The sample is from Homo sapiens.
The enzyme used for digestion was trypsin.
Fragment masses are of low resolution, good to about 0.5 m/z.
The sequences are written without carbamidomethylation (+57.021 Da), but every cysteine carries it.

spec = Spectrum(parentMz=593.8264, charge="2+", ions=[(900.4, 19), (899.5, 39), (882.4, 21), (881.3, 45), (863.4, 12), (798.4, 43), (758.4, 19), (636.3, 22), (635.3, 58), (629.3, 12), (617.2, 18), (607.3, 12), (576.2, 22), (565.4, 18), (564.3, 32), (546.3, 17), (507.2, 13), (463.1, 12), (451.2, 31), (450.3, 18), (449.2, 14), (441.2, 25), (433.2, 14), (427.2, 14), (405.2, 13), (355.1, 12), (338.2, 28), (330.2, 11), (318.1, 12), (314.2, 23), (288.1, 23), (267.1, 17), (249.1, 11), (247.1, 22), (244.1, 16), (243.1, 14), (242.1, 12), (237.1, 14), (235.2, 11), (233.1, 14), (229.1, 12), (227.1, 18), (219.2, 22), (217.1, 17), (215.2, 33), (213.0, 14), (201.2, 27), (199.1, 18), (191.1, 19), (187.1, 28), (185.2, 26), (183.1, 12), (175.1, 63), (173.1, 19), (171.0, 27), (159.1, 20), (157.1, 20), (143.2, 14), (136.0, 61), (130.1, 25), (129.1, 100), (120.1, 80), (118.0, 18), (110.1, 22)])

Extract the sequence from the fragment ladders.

The precursor sits at m/z 593.8264 with charge 2+, so the neutral mass is 1185.638 Da.

y series, reading in from the C-terminus, initial value water plus a proton (19.018):
y1 118.0: +99.0 = V
y2 175.1: +57.1 = G
y3 288.1: +113.0 = L/I
Mass difference, last y ion to MH+: 898.5 = a stretch that the mass alone does not identify

The b series is read from the N-terminus and starts from a proton (1.007):
b2 267.1: +266.1 = possibly E + H
b3 338.2: +71.1 = A
b4 451.2: +113.0 = L/I
b5 564.3: +113.1 = L/I
b6 635.3: +71.0 = A
b7 798.4: +163.1 = Y
b8 899.5: +101.1 = T
Mass difference, last b ion to MH+ minus H2O: 269.1 = possibly L/I + R

Putting the steps together: {266.1}ALLAYTLGV. This is not a full sequence. Any L could be I.

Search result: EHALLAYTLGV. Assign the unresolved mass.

EH weighs 266.102, for the gap of 266.1.
Total: 1185.639 Da calculated, 1185.638 Da from the precursor.

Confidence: 99%
Fragment ions:
| m/z | ion |
|---|---|
| 110.1 | H immonium |
| 118.0 | y1 |
| 136.0 | Y immonium |
| 157.1 | y2-H2O |
| 175.1 | y2 |
| 249.1 | b2-H2O |
| 267.1 | b2 |
| 288.1 | y3 |
| 338.2 | b3 |
| 433.2 | b4-H2O |
| 451.2 | b4 |
| 546.3 | b5-H2O |
| 564.3 | b5 |
| 617.2 | b6-H2O |
| 635.3 | b6 |
| 636.3 | b6 M+1 |
| 798.4 | b7 |
| 881.3 | b8-H2O |
| 882.4 | b8-H2O M+1 |
| 899.5 | b8 |
| 900.4 | b8 M+1 |